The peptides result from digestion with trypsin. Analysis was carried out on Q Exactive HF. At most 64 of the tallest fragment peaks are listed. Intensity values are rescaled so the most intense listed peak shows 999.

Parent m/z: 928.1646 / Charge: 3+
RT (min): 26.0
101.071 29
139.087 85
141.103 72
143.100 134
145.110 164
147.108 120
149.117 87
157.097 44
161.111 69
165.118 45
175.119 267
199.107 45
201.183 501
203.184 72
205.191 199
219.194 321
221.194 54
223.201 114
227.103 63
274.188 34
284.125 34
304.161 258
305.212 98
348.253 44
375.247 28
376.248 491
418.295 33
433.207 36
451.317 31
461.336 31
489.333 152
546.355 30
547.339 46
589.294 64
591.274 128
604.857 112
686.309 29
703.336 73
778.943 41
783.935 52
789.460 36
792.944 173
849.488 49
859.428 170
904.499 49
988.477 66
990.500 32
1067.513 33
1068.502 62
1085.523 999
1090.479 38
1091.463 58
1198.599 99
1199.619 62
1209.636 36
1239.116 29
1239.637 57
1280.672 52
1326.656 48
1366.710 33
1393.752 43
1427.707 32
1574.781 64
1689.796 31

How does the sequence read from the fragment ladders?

Precursor m/z = 928.1646, charge = 3+, neutral mass = 2781.472 Da.

With water plus a proton (19.018) as the starting point, the y ladder from the C-terminus reads:
y1 175.119: +156.101 = R
y2 304.161: +129.042 = E
y3 433.207: +129.046 = E
y? 589.294: +156.087 = a gap consistent with R, or G + V
y? 703.336: +114.042 = N
y? 859.428: +156.092 = a gap consistent with R, or G + V
y? 988.477: +129.049 = E
y? 1085.523: +97.046 = P
y? 1198.599: +113.076 = L/I
y? 1326.656: +128.057 = Q
y? 1427.707: +101.051 = T
y? 1574.781: +147.074 = F
y? 1689.796: +115.015 = D
Between the last y ion and the whole peptide (MH+): 1092.68 = a gap (residues unknown)

b ladder (N-terminus first), start = proton (1.007):
b1 376.248: +375.241 = A with the terminal +304.21
b2 489.333: +113.085 = L/I
b3 546.355: +57.022 = G

From b 546.355, y 1689.796 and the neutral mass: 547.34 = a gap consistent with D + K(+304.21)

Combined: [iTRAQ8plex]-ALG[547.34]DFTQLPE[156.092]N[156.087]EER. These steps give only the mass of each gap. Leu and Ile weigh the same, so both are written L.

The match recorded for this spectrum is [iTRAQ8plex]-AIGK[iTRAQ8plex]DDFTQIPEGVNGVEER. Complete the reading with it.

547.34 Da is K[iTRAQ8plex]D, whose residues add up to 547.327.
156.092 Da is GV, whose residues add up to 156.090.
156.087 Da is GV, whose residues add up to 156.090.
Calculated mass 2781.476 Da; observed 2781.472 Da.

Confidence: confident, 99%
Fragment assignments:
101.07	Q immonium
157.10	internal GV
175.12	y(1)
199.11	internal PE-28
227.10	internal PE
284.13	internal PEG
304.16	y(2)
305.21	cleaved tag
348.25	a(1)
376.25	b(1)
433.21	y(3)
461.34	a(2)
489.33	b(2)
546.36	b(3)
547.34	b(5)(2+)
589.29	y(5)
604.86	b(6)(2+)
686.31	y(6)-17
703.34	y(6)
783.94	b(9)-18(2+)
792.94	b(9)(2+)
849.49	b(10)(2+)
859.43	y(8)
988.48	y(9)
1067.51	y(10)-18
1068.50	y(10)-17
1085.52	y(10)
1198.60	y(11)
1326.66	y(12)
1427.71	y(13)
1574.78	y(14)
1689.80	y(15)